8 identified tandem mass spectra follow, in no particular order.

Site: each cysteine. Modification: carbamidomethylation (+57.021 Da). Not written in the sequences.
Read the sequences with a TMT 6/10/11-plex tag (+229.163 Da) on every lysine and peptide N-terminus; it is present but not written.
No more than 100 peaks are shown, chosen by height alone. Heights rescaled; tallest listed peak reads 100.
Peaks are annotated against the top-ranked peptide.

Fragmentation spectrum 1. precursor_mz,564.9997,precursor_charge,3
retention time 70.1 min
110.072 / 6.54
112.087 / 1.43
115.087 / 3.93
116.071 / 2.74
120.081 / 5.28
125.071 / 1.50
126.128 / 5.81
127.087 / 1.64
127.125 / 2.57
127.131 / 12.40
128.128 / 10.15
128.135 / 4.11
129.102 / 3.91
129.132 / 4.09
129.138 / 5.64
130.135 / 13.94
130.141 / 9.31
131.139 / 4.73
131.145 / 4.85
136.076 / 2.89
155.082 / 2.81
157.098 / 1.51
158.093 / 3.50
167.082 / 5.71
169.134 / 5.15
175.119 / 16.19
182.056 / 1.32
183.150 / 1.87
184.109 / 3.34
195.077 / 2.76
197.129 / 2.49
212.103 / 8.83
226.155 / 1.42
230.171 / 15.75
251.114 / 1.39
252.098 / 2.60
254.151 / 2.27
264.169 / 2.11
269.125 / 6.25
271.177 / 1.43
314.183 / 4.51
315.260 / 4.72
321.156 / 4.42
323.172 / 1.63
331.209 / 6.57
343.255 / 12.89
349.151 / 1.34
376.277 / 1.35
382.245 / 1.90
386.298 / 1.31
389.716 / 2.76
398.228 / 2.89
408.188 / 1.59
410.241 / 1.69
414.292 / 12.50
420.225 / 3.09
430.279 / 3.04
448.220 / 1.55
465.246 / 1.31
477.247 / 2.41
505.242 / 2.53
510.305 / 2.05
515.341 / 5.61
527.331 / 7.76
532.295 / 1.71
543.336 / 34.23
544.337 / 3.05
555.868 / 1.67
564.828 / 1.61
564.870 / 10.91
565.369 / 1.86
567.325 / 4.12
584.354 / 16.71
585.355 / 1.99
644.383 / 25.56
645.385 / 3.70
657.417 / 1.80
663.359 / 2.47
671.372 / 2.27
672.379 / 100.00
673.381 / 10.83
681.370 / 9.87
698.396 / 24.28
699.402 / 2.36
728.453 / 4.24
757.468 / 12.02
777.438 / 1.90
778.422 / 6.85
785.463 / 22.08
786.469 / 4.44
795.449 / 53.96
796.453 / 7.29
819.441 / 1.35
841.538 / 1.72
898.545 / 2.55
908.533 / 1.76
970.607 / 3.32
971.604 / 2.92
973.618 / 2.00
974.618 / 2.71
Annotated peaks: {"112.09": "imm R-NH3", "126.13": "reporter", "127.09": "internal GP-CO", "127.13": "reporter", "127.13": "reporter", "128.13": "reporter", "128.14": "reporter", "129.10": "internal VG-CO", "129.13": "reporter", "129.14": "reporter", "130.14": "reporter", "130.14": "reporter", "131.14": "reporter", "131.15": "reporter", "155.08": "internal GP", "157.10": "internal VG", "158.09": "y1-NH3", "169.13": "internal PV-CO", "175.12": "y1", "184.11": "internal PN-CO", "197.13": "internal PV", "212.10": "internal PN", "230.17": "cleaved tag", "254.15": "internal GPV", "264.17": "y5++", "269.13": "internal PNG", "314.18": "y3-NH3", "315.26": "a1", "331.21": "y3", "343.26": "b1", "386.30": "a2", "389.72": "y8-NH3++", "398.23": "y8++", "414.29": "b2", "430.28": "y4", "465.25": "internal PNGPV", "510.31": "y5-NH3", "515.34": "a3", "527.33": "y5", "543.34": "b3", "544.34": "b3 M+1", "567.33": "y6-NH3", "584.35": "y6", "585.36": "y6 M+1", "644.38": "a4", "645.39": "a4 M+1", "672.38": "b4", "673.38": "b4 M+1", "681.37": "y7-NH3", "698.40": "y7", "699.40": "y7 M+1", "757.47": "a5", "778.42": "y8-NH3", "785.46": "b5", "786.47": "b5 M+1", "795.45": "y8", "796.45": "y8 M+1", "898.55": "b6", "908.53": "y9"}
Match: LAEEILPNGPVGVR
Est. probability: 99%
Theoretical neutral mass: 1691.9773 Da | Bond coverage: 12 of 13 | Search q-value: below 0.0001

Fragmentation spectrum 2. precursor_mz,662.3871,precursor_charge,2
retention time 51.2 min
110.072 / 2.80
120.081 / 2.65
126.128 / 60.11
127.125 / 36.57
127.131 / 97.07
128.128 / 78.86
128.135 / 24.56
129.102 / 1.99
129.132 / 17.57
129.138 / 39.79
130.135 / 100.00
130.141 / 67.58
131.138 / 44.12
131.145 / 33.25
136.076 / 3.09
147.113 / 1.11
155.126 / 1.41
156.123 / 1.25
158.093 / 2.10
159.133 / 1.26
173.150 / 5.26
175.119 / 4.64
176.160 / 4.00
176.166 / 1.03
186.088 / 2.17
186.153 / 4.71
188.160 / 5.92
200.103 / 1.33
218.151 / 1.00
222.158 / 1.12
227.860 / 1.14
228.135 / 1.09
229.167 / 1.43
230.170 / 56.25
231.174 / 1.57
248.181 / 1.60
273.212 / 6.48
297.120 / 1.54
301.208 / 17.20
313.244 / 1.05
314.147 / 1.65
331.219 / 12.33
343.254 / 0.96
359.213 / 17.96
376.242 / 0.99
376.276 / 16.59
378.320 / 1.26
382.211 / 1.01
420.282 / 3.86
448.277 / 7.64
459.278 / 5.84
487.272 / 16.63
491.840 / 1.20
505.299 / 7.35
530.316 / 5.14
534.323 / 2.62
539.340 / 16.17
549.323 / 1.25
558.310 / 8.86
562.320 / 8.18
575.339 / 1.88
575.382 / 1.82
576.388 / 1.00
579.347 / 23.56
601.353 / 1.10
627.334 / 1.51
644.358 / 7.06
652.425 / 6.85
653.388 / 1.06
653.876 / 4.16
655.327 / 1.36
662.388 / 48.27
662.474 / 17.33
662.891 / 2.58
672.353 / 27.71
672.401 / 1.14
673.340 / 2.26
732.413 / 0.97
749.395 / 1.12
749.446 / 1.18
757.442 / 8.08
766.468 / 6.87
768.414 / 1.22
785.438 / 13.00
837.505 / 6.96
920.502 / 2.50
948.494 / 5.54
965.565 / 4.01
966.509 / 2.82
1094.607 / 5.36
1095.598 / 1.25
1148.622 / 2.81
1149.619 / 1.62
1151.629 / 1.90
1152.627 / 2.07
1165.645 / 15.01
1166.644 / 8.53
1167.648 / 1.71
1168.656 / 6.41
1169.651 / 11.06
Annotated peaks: {"126.13": "reporter", "127.13": "reporter", "127.13": "reporter", "128.13": "reporter", "128.14": "reporter", "129.13": "reporter", "129.14": "reporter", "130.14": "reporter", "130.14": "reporter", "131.14": "reporter", "131.15": "reporter", "136.08": "imm Y", "230.17": "cleaved tag", "231.17": "cleaved tag M+1", "314.15": "internal QAN", "331.22": "a1", "359.21": "b1", "376.28": "y1", "459.28": "a2", "487.27": "b2", "530.32": "a3", "539.34": "y2", "558.31": "b3", "644.36": "a4", "652.43": "y3", "653.39": "precursor-H2O++", "653.88": "precursor-NH3++", "655.33": "b4-NH3", "662.39": "precursor++", "662.89": "precursor++ M+1", "672.35": "b4", "749.45": "y4-NH3", "757.44": "a5", "766.47": "y4", "768.41": "b5-NH3", "785.44": "b5", "837.51": "y5", "920.50": "a6", "948.49": "b6", "965.57": "y6"}
Match: EQANLYK
Est. probability: 99%
Theoretical neutral mass: 1322.7600 Da | Bond coverage: 6 of 6 | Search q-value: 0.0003

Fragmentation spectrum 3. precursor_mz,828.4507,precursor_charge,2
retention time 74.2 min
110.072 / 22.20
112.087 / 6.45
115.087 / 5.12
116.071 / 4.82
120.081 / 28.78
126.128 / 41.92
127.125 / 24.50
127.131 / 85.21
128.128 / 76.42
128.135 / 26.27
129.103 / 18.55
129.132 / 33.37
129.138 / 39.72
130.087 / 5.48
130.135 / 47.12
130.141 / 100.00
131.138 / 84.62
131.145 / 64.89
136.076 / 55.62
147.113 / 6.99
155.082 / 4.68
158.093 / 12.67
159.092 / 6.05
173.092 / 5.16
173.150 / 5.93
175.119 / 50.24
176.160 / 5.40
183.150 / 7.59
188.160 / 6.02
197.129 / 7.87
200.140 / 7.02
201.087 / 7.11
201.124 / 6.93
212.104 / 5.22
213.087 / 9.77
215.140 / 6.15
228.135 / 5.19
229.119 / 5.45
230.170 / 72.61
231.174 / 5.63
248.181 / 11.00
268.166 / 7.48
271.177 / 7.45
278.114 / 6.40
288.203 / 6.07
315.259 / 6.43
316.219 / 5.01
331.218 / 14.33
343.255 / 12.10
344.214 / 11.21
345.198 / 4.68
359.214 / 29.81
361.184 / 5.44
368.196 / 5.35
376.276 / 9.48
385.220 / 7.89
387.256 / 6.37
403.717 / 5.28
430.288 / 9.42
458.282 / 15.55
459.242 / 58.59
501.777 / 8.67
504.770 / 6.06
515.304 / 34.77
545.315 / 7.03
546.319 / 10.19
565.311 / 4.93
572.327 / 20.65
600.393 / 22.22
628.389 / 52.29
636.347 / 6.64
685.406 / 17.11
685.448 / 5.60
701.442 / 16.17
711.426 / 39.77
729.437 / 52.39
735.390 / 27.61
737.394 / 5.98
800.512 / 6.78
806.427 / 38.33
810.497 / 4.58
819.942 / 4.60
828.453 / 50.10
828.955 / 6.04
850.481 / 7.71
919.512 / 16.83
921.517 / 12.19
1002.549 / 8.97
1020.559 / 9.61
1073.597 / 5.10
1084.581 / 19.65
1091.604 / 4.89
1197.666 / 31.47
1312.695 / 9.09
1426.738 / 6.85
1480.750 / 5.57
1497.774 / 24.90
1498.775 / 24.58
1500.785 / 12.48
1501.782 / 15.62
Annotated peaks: {"112.09": "imm R-NH3", "126.13": "reporter", "127.13": "reporter", "127.13": "reporter", "128.13": "reporter", "128.14": "reporter", "129.13": "reporter", "129.14": "reporter", "130.14": "reporter", "130.14": "reporter", "131.14": "reporter", "131.15": "reporter", "136.08": "imm Y", "158.09": "y1-NH3", "175.12": "y1", "230.17": "cleaved tag", "231.17": "cleaved tag M+1", "271.18": "y2-NH3", "288.20": "y2", "316.22": "a1", "344.21": "b1", "385.22": "y3-NH3", "459.24": "b2", "565.31": "y4", "572.33": "b3", "636.35": "y5", "735.39": "b4", "737.39": "y6", "806.43": "b5", "819.94": "precursor-NH3++", "828.45": "precursor++", "828.96": "precursor++ M+1", "850.48": "y7", "919.51": "b6", "921.52": "y8", "1002.55": "b7-H2O", "1020.56": "b7", "1084.58": "y9", "1091.60": "b8", "1197.67": "y10", "1312.70": "y11"}
Match: NDIYALTAYNLR
Est. probability: 99%
Theoretical neutral mass: 1654.8882 Da | Bond coverage: 10 of 11 | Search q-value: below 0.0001

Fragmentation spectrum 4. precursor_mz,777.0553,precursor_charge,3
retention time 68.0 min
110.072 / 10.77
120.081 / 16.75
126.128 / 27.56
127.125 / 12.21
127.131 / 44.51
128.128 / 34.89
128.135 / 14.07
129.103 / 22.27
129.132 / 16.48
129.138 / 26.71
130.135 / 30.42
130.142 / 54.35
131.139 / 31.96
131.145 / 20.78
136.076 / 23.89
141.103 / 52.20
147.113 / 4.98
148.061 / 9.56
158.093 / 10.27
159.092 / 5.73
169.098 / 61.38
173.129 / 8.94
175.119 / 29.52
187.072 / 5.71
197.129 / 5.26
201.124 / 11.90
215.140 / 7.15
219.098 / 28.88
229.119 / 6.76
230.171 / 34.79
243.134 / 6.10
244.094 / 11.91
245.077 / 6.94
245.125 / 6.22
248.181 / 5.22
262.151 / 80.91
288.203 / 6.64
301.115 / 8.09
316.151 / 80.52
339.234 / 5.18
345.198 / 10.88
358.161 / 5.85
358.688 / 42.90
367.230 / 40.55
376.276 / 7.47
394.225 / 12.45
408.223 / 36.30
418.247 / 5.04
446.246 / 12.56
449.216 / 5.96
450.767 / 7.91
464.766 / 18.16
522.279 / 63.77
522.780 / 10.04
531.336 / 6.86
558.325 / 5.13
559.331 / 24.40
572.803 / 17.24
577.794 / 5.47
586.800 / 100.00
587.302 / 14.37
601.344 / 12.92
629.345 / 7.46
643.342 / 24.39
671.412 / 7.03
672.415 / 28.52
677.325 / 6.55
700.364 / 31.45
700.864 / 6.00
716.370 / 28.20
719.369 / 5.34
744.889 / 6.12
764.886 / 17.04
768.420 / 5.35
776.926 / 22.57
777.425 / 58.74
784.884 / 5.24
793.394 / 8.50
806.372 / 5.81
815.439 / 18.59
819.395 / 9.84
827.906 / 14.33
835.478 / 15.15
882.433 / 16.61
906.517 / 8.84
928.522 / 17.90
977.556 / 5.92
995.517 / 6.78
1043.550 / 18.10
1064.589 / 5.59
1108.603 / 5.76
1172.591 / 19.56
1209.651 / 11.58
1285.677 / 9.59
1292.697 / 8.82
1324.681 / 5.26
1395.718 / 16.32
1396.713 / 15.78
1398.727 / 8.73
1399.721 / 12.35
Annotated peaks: {"110.07": "imm H", "126.13": "reporter", "127.13": "reporter", "127.13": "reporter", "128.13": "reporter", "128.14": "reporter", "129.13": "reporter", "129.14": "reporter", "130.14": "reporter", "130.14": "reporter", "131.14": "reporter", "131.15": "reporter", "141.10": "internal PA-CO", "148.06": "y1", "169.10": "internal PA", "173.13": "internal SI-CO", "187.07": "internal EG", "197.13": "internal VP", "201.12": "internal SI", "215.14": "internal EL-CO", "219.10": "y2", "229.12": "internal ID", "230.17": "cleaved tag", "243.13": "internal EL", "244.09": "internal NE", "245.08": "internal DE", "301.12": "internal NEG", "316.15": "y3", "339.23": "a1", "358.16": "internal IDE", "358.69": "b4++", "367.23": "b1", "408.22": "b5++", "449.22": "internal PHDV", "464.77": "b6++", "522.28": "b7++", "522.78": "b7++ M+1", "577.79": "b8-H2O++", "586.80": "b8++", "587.30": "b8++ M+1", "601.34": "b3", "643.34": "b9++", "677.33": "internal PHDVID", "700.36": "b10++", "700.86": "b10++ M+1", "716.37": "b4", "764.89": "b11++", "784.88": "b12-NH3++", "793.39": "b12++", "815.44": "b5", "827.91": "b13-H2O++", "928.52": "b6", "1043.55": "b7", "1172.59": "b8", "1285.68": "b9", "1399.72": "b10"}
Match: HPHDVIDELNEGSIEVPAE
Est. probability: 99%
Theoretical neutral mass: 2328.1437 Da | Bond coverage: 14 of 18 | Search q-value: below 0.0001

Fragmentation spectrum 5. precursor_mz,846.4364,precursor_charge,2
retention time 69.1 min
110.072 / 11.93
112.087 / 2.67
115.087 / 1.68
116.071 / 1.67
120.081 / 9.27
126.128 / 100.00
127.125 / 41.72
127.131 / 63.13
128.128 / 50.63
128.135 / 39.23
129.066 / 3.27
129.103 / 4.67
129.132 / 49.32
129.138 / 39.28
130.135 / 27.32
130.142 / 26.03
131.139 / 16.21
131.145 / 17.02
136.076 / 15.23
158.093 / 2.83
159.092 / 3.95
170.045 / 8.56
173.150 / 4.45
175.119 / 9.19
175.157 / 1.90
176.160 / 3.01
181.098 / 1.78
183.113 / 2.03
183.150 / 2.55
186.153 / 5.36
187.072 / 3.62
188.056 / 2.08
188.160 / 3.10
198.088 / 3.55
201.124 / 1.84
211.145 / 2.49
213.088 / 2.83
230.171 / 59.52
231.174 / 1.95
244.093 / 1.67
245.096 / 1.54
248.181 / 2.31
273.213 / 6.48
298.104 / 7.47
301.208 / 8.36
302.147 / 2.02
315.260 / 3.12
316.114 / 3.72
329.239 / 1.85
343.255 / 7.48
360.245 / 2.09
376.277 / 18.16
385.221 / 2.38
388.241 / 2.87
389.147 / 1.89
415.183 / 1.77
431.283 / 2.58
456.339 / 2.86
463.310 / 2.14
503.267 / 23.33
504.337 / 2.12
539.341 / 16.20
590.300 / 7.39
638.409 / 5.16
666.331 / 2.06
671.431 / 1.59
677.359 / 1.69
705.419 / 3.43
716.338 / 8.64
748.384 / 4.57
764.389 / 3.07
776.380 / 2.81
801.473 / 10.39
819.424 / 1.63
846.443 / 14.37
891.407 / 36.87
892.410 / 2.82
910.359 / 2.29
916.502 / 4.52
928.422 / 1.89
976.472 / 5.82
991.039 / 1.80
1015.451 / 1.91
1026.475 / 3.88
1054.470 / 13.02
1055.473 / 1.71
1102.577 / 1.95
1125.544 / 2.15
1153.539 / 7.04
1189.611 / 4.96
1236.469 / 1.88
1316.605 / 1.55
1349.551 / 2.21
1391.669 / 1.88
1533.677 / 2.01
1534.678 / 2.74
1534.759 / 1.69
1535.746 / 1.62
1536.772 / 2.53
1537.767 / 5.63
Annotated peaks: {"126.13": "reporter", "127.13": "reporter", "127.13": "reporter", "128.13": "reporter", "128.14": "reporter", "129.13": "reporter", "129.14": "reporter", "130.14": "reporter", "130.14": "reporter", "131.14": "reporter", "131.15": "reporter", "136.08": "imm Y", "159.09": "imm W", "230.17": "cleaved tag", "231.17": "cleaved tag M+1", "273.21": "a1", "301.21": "b1", "360.25": "a2", "376.28": "y1", "388.24": "b2", "389.15": "internal DSW", "503.27": "b3", "539.34": "y2", "590.30": "b4", "638.41": "y3", "748.38": "a5", "776.38": "b5", "801.47": "y4", "846.44": "precursor++", "891.41": "b6", "892.41": "b6 M+1", "916.50": "y5", "1026.48": "a7", "1054.47": "b7", "1055.47": "b7 M+1", "1102.58": "y6", "1125.54": "a8", "1153.54": "b8", "1189.61": "y7", "1316.61": "b9", "1391.67": "y9"}
Match: ASDSWDYVYK
Est. probability: 99%
Theoretical neutral mass: 1690.8608 Da | Bond coverage: 9 of 9 | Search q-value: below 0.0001

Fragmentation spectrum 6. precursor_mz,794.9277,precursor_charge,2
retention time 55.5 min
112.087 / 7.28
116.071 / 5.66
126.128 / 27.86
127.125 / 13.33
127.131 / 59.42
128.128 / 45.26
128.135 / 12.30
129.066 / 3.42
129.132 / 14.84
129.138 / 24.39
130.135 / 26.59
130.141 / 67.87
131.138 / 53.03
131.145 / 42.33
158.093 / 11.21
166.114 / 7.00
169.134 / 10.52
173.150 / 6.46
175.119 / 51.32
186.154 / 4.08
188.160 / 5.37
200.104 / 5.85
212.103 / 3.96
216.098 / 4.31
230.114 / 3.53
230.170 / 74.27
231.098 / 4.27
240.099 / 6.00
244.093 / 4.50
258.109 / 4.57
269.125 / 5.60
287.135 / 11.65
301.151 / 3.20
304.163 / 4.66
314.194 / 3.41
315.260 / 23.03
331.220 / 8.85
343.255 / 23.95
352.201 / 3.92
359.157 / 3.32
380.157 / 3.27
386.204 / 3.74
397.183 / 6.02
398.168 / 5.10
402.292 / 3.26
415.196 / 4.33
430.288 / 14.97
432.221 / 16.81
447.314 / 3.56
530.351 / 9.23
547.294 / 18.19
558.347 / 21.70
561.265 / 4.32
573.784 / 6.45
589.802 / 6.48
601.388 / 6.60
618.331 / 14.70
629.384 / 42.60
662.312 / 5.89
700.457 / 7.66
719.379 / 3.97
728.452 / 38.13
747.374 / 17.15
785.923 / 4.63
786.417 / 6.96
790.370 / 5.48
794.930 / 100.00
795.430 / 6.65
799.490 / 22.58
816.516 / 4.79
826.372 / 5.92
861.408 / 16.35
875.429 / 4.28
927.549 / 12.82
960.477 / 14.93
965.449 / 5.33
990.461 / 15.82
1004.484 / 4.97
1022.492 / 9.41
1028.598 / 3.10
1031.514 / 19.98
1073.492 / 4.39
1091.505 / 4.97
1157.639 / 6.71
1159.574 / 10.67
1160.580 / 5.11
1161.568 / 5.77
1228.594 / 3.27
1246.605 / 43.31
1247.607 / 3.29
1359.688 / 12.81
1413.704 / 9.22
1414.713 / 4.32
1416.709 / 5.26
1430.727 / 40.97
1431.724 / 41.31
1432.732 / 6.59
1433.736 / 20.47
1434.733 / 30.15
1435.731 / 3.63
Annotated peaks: {"112.09": "imm R-NH3", "126.13": "reporter", "127.13": "reporter", "127.13": "reporter", "128.13": "reporter", "128.14": "reporter", "129.13": "reporter", "129.14": "reporter", "130.14": "reporter", "130.14": "reporter", "131.14": "reporter", "131.15": "reporter", "158.09": "y1-NH3", "175.12": "y1", "200.10": "internal QA", "212.10": "internal QT-H2O", "216.10": "internal SQ", "230.11": "internal QT", "230.17": "cleaved tag", "231.10": "internal TE", "240.10": "internal EQ-H2O", "258.11": "internal EQ", "287.14": "y2-NH3", "301.15": "internal AQT", "304.16": "y2", "315.26": "a1", "343.26": "b1", "359.16": "internal QTE", "386.20": "internal SQAV", "402.29": "a2", "415.20": "y3-NH3", "430.29": "b2", "432.22": "y3", "530.35": "a3", "558.35": "b3", "561.27": "y4", "601.39": "a4", "629.38": "b4", "662.31": "y5", "700.46": "a5", "728.45": "b5", "785.92": "precursor-H2O++", "786.42": "precursor-NH3++", "790.37": "y6", "794.93": "precursor++", "795.43": "precursor++ M+1", "799.49": "b6", "861.41": "y7", "927.55": "b7", "960.48": "y8", "1028.60": "b8", "1031.51": "y9", "1157.64": "b9", "1159.57": "y10", "1160.58": "y10 M+1", "1228.59": "y11-H2O", "1246.61": "y11", "1247.61": "y11 M+1"}
Match: LSQAVAQTEQER
Est. probability: 99%
Theoretical neutral mass: 1587.8419 Da | Bond coverage: 11 of 11 | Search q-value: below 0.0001

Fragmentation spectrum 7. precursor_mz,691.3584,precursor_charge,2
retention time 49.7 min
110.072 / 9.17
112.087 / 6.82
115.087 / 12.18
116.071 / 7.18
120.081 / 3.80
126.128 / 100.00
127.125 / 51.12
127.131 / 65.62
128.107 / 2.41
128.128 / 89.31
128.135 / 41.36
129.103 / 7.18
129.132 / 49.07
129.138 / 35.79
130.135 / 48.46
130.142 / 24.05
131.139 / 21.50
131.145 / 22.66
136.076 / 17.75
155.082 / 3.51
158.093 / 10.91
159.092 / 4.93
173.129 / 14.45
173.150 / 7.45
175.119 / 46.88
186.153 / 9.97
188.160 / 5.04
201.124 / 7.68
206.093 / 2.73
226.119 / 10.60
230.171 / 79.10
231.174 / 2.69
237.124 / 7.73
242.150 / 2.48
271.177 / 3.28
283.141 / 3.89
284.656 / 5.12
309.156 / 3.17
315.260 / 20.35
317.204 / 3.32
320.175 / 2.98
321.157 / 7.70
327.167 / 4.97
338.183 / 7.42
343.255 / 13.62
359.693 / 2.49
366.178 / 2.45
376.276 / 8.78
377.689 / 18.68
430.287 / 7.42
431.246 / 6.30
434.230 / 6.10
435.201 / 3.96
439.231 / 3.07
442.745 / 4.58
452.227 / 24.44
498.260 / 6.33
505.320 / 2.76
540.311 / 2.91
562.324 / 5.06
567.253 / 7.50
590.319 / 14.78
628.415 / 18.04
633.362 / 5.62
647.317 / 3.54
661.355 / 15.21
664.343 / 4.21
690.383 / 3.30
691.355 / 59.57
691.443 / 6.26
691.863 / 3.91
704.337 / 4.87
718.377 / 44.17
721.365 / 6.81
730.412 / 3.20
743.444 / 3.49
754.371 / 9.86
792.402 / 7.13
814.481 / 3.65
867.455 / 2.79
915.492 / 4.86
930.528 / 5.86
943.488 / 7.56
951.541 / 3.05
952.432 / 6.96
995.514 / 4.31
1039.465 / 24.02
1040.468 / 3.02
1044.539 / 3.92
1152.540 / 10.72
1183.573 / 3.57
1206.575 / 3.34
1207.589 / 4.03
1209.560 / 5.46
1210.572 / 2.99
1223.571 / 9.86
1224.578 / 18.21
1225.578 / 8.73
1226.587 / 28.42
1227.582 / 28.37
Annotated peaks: {"112.09": "imm R-NH3", "126.13": "reporter", "127.13": "reporter", "127.13": "reporter", "128.13": "reporter", "128.14": "reporter", "129.13": "reporter", "129.14": "reporter", "130.14": "reporter", "130.14": "reporter", "131.14": "reporter", "131.15": "reporter", "136.08": "imm Y", "158.09": "y1-NH3", "175.12": "y1", "226.12": "internal AGP", "230.17": "cleaved tag", "231.17": "cleaved tag M+1", "283.14": "internal GPQ", "309.16": "internal PQT-H2O", "315.26": "a1", "320.18": "y2-H2O", "321.16": "y2-NH3", "327.17": "internal PQT", "338.18": "y2", "343.26": "b1", "430.29": "b2", "439.23": "y3", "562.32": "a3", "590.32": "b3", "633.36": "a4", "647.32": "y5-NH3", "661.36": "b4", "664.34": "y5", "690.38": "a5", "704.34": "y6-NH3", "718.38": "b5", "721.37": "y6", "792.40": "y7", "915.49": "a7", "943.49": "b7", "952.43": "y8", "1039.47": "y9", "1040.47": "y9 M+1", "1044.54": "b8"}
Match: ISCAGPQTYR
Est. probability: 99%
Theoretical neutral mass: 1380.7023 Da | Bond coverage: 8 of 9 | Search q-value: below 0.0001

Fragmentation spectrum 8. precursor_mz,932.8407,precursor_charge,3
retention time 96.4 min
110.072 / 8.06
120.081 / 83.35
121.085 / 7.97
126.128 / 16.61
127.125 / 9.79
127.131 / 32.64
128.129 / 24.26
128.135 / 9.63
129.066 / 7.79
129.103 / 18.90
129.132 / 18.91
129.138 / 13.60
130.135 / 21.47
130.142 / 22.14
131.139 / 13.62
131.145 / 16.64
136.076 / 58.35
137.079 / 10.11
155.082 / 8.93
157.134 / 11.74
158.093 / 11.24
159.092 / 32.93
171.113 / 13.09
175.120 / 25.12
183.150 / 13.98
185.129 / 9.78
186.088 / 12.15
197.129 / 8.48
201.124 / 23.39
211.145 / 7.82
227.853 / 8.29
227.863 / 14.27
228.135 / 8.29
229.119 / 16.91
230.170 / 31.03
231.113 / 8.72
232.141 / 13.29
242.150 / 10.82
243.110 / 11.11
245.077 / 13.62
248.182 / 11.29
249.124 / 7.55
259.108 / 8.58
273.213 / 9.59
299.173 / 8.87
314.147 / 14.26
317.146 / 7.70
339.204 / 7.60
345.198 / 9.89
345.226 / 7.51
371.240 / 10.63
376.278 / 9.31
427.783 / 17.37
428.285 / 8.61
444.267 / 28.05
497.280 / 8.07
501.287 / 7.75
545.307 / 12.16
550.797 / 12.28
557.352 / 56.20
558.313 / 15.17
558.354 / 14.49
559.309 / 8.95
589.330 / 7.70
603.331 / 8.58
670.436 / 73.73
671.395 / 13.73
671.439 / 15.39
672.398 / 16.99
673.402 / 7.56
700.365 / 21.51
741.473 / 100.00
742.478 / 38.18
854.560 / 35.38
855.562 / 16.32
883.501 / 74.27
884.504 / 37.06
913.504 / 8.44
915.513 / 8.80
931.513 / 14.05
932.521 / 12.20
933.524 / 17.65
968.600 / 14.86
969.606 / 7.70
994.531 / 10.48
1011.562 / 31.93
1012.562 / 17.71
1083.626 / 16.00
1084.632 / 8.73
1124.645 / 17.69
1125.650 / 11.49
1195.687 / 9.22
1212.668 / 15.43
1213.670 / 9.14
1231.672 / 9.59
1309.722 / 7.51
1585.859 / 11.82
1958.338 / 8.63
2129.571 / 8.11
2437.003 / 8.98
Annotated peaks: {"120.08": "imm F", "121.09": "imm F M+1", "126.13": "reporter", "127.13": "reporter", "127.13": "reporter", "128.13": "reporter", "128.14": "reporter", "129.07": "internal GA", "129.13": "reporter", "129.14": "reporter", "130.14": "reporter", "130.14": "reporter", "131.14": "reporter", "131.15": "reporter", "157.13": "internal LA-CO", "158.09": "y1-NH3", "171.11": "internal LG", "175.12": "y1", "183.15": "internal PL-CO", "185.13": "internal LA", "186.09": "internal AN", "211.15": "internal PL", "228.14": "internal IN", "230.17": "cleaved tag", "232.14": "y2", "242.15": "internal IQ", "243.11": "internal GAN", "245.08": "internal DE", "299.17": "internal AIN", "314.15": "internal GANA", "339.20": "internal IQP", "345.20": "b1", "345.23": "y3", "444.27": "b2", "497.28": "y9-H2O++", "545.31": "y5", "557.35": "b3", "558.35": "b3 M+1", "670.44": "b4", "671.44": "b4 M+1", "741.47": "b5", "742.48": "b5 M+1", "854.56": "b6", "855.56": "b6 M+1", "883.50": "y8", "884.50": "y8 M+1", "968.60": "b7", "969.61": "b7 M+1", "994.53": "y9-NH3", "1011.56": "y9", "1012.56": "y9 M+1", "1083.63": "b8", "1084.63": "b8 M+1", "1124.65": "y10", "1125.65": "y10 M+1", "1195.69": "y11", "1212.67": "b9", "1213.67": "b9 M+1", "1309.72": "y12"}
Match: DVLLAINDEFGANAIQPLQEALGR
Est. probability: 99%
Theoretical neutral mass: 2795.5020 Da | Bond coverage: 18 of 23 | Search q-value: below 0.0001

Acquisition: Organism: Drosophila melanogaster. Sample details: extract: iPOND streptavidin pull-down of EdU-labelled nascent chromatin; multiplexed conditions: EdU pulse and thymidine chase replicates. The protein sample was treated with trypsin for digestion. Fragmentation was carried out by HCD.